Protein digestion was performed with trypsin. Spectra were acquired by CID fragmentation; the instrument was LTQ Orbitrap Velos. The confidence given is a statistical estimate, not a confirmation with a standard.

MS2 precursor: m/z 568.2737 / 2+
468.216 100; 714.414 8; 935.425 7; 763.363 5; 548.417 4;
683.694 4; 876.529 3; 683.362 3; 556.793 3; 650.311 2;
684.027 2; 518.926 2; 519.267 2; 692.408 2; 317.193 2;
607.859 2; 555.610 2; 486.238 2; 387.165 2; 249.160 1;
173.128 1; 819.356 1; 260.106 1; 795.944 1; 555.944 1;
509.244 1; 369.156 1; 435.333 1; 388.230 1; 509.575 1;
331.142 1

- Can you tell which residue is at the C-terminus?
  Arginine, symbol R.

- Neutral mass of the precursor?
  Taking the proton mass 1.00728 off the m/z and then multiplying by 2 gives 1134.533 Da.

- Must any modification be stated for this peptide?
  No modifications to list.

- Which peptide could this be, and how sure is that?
  SLPGMMMAAAR
Estimated confidence: confident, 99%

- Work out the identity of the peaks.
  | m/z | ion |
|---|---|
| 173.128 | a2 |
| 317.193 | y3 |
| 388.230 | y4 |
| 468.216 | y9^2 |
| 486.238 | b5 |
| 519.267 | y5 |
| 650.311 | y6 |
| 819.356 | b8 |
| 935.425 | y9 |